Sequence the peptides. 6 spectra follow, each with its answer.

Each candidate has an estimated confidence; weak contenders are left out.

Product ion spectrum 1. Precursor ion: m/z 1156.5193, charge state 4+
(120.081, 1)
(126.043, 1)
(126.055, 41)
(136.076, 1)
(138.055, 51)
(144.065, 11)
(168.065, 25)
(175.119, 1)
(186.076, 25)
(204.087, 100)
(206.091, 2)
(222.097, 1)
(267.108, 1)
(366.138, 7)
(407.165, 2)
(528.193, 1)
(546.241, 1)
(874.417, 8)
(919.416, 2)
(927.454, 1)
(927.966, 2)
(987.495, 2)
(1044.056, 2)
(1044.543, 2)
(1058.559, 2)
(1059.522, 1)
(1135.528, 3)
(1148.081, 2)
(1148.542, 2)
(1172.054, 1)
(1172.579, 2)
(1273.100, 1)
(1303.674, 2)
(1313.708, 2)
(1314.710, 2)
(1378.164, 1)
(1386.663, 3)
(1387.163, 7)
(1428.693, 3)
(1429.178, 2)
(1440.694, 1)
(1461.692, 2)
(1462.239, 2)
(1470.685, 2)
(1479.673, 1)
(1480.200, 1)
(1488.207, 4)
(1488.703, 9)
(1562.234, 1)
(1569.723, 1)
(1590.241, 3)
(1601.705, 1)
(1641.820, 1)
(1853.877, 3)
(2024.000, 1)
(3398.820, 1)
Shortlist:
* NISDGFDGIPDNVDAALALPAHSYSGR plus an N-glycan near 1851 Da; its composition is open, 0.90
Fragment ions: imm. F 120.081 | imm. Y 136.076 | HexNAc fragment 138.055 | HexNAc fragment 144.065 | HexNAc-2H2O 168.065 | y1 175.119 | HexNAc-H2O 186.076 | HexNAc 204.087 | HexHexNAc 366.138 | Hex2HexNAc 528.193 | y8 874.417 | b9 919.416 | y18^2 927.454 | y9 987.495 | y23^2 1172.054 | y25^2 1273.100 | y13 1313.708 | y13+i 1314.710 | Y0^2 1386.663 | Y0^2+i 1387.163 | Y1^2 1488.207 | Y1^2+i 1488.703 | b16 1601.705 | y16 1641.820 | y18 1853.877 | y20 2024.000

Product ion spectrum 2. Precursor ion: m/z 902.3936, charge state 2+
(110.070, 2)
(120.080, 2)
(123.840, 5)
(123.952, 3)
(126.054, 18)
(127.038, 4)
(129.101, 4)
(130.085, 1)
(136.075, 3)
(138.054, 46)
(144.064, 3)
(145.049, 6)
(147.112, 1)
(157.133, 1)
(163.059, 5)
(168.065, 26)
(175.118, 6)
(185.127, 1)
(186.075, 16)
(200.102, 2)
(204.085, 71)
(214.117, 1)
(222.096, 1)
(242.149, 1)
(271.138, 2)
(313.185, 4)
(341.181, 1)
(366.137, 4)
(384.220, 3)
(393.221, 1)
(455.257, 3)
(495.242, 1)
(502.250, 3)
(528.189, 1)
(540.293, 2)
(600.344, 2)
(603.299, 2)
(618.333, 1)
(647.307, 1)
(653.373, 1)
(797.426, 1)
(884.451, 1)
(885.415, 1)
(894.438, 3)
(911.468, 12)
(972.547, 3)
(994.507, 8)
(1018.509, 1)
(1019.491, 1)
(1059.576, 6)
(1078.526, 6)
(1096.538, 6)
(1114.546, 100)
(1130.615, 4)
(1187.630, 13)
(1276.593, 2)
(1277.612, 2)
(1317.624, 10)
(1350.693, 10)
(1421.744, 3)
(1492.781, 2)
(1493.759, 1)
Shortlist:
* N[+892.3172]GSLFAFR, 0.90
Backbone bonds with an ion: 5 of 7; Residues whose order the peaks leave open: G2-S3, A6-F7
Fragment ions: imm. F 120.080 | HexNAc fragment 138.054 | HexNAc fragment 144.064 | HexNAc-2H2O 168.065 | y1 175.118 | HexNAc-H2O 186.075 | HexNAc 204.085 | HexHexNAc 366.137 | y3 393.221 | Hex2HexNAc 528.189 | y4 540.293 | y5 653.373 | y7 797.426 | Y0 911.468 | Y1 1114.546 | Y2 1317.624

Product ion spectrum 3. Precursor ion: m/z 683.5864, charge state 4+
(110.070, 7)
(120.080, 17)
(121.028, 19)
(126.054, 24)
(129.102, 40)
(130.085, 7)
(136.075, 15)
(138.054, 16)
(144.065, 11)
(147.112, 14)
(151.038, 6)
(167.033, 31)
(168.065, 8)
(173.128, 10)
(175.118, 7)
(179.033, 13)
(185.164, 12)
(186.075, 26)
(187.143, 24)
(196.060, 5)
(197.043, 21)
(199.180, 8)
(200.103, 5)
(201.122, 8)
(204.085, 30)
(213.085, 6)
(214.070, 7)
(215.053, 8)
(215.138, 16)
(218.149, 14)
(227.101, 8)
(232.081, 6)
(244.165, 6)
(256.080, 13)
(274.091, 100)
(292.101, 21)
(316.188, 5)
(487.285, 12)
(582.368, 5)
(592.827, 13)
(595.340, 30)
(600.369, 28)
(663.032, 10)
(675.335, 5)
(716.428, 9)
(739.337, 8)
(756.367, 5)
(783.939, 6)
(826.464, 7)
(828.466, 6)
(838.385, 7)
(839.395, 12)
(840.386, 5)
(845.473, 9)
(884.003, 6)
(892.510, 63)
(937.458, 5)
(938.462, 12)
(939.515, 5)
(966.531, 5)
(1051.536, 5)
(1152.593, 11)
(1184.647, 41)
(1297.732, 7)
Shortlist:
* KSATVIPEIEGIKAEAK plus O-linked sugar of composition HexNAc1Hex1NeuAc2 (+947.323 Da), site not determined, 0.90
Fragment ions: y1-H2O 129.102 | y1-NH3 130.085 | HexNAc fragment 138.054 | HexNAc fragment 144.065 | y1 147.112 | HexNAc-2H2O 168.065 | HexNAc-H2O 186.075 | y2-NH3 201.122 | HexNAc 204.085 | y2 218.149 | internal PE 227.101 | NeuAc-H2O 274.091 | NeuAc 292.101 | b5 487.285 | y11^2 592.827 | Y0^3 595.340 | b6 600.369 | Y1^3 663.032 | y7 716.428 | b15^2 783.939 | b8 826.464 | y16^2 828.466 | y8 845.473 | Y0^2 892.510 | y11 1184.647 | y12 1297.732

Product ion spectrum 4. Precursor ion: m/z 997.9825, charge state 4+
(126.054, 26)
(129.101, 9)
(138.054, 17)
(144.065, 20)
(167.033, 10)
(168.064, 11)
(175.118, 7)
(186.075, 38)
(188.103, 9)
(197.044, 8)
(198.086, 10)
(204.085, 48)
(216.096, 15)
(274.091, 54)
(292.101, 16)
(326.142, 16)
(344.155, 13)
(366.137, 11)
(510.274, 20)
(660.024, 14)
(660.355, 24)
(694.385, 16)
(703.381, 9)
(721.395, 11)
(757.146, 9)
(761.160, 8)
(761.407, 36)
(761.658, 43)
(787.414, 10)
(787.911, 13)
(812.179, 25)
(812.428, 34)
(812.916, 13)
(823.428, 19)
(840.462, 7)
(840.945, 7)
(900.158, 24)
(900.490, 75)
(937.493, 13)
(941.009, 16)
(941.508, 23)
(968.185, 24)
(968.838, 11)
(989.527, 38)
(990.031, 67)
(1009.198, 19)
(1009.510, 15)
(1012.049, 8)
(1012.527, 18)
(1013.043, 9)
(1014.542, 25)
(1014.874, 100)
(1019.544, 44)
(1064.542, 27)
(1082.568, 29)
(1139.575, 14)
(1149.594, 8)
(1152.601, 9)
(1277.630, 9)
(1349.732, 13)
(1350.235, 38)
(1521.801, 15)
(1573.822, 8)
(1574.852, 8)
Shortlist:
* NTQPVAKSTHPPPLPAKEEPVEALTFSR and O-linked sugar of composition HexNAc1Hex1NeuAc2 (+947.323 Da), position not fixed by the fragments, 0.90
Fragment ions: HexNAc fragment 138.054 | HexNAc fragment 144.065 | HexNAc-2H2O 168.064 | y1 175.118 | HexNAc-H2O 186.075 | a2 188.103 | b2-H2O 198.086 | HexNAc 204.085 | b2 216.096 | NeuAc-H2O 274.091 | NeuAc 292.101 | b3-H2O 326.142 | b3 344.155 | HexHexNAc 366.137 | y4 510.274 | y18^3 660.024 | y18^3+i 660.355 | y6 694.385 | y12^2 703.381 | b7-H2O 721.395 | Y0^4 761.160 | y14^2 787.414 | y14^2+i 787.911 | y7 823.428 | y25^3 900.158 | y25^3+i 900.490 | y17^2 941.009 | y17^2+i 941.508 | y18^2 989.527 | y18^2+i 990.031 | b19^2 1012.049 | Y0^3 1014.542 | y9 1019.544 | b10 1064.542 | y11 1277.630 | y25^2 1349.732 | y25^2+i 1350.235 | y14 1573.822

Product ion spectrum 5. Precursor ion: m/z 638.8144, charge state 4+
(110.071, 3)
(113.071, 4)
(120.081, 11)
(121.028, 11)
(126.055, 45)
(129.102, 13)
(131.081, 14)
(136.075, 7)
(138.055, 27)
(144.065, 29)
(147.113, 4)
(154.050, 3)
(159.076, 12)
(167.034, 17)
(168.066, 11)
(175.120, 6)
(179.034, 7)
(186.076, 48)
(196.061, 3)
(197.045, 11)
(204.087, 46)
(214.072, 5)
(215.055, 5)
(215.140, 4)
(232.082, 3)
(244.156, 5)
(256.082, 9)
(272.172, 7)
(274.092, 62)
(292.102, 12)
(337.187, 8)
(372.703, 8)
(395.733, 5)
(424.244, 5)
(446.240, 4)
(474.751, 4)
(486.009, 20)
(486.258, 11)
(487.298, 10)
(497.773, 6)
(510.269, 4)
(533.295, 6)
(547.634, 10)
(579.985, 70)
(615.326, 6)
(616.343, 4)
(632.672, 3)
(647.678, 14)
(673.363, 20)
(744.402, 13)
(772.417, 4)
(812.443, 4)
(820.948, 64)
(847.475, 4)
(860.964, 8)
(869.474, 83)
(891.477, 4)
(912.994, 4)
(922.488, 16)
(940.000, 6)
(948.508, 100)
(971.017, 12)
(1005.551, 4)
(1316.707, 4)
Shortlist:
* ASPPARPTVAGFAGESKPR with O-linked sugar of composition HexNAc1Hex1NeuAc1 (+656.228 Da) (unlocalised), 0.90
Fragment ions: imm. F 120.081 | a2 131.081 | HexNAc fragment 138.055 | HexNAc fragment 144.065 | b2 159.076 | HexNAc-2H2O 168.066 | y1 175.120 | HexNAc-H2O 186.076 | HexNAc 204.087 | y4^2 244.156 | y2 272.172 | NeuAc-H2O 274.092 | NeuAc 292.102 | y6^2 337.187 | y7^2 372.703 | y8^2 446.240 | y9^2 474.751 | y4 487.298 | y10^2 510.269 | y16^3 547.634 | y17^3 579.985 | y5 616.343 | Y0^3 632.672 | y6 673.363 | y7 744.402 | y15^2 772.417 | y16-NH3^2 812.443 | y16^2 820.948 | y17-NH3^2 860.964 | y17^2 869.474 | y8 891.477 | y18^2 912.994 | b11 1005.551 | y13 1316.707

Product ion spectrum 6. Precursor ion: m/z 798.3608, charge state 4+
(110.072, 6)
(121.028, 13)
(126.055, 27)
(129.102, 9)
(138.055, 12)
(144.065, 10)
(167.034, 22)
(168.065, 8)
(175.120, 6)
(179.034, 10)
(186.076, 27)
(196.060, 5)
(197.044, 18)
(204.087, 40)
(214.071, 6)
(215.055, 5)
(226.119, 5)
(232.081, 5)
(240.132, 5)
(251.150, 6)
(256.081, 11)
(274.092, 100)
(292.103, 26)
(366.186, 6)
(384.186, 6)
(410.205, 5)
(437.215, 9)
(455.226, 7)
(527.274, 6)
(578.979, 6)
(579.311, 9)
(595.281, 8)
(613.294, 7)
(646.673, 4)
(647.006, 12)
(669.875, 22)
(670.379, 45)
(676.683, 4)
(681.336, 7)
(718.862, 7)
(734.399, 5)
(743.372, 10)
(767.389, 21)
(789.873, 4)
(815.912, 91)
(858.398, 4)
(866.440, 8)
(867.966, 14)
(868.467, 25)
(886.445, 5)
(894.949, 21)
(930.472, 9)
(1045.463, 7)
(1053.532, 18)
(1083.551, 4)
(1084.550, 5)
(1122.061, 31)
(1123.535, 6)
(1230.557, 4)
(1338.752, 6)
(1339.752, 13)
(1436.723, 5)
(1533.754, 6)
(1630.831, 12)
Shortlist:
* ASGPAAGTPPPQSAPPKENPSER + O-linked sugar of composition HexNAc1Hex1NeuAc2 (+947.323 Da) (site open), 0.90
Fragment ions: HexNAc fragment 138.055 | HexNAc fragment 144.065 | HexNAc-2H2O 168.065 | y1 175.120 | HexNAc-H2O 186.076 | HexNAc 204.087 | internal PQ 226.119 | NeuAc-H2O 274.092 | NeuAc 292.103 | b5 384.186 | internal PPQS 410.205 | b6-H2O 437.215 | b6 455.226 | y9^2 527.274 | b8-H2O 595.281 | b8 613.294 | y20^3 676.683 | y13^2 718.862 | y14^2 767.389 | y15^2 815.912 | y16^2 866.440 | b11-H2O 886.445 | y17^2 894.949 | y18^2 930.472 | y9 1053.532 | Y0^2 1122.061 | y13 1436.723 | y14 1533.754 | y15 1630.831

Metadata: The analysed material came from Homo sapiens. Recorded for this sample: material: integrin adhesion complexes from keratinocytes; time: 72 h culture; extract: DTBP-crosslinked integrin adhesion complex isolation, in-gel trypsin digestion. Cleaved with trypsin. Instrument: Q Exactive HF.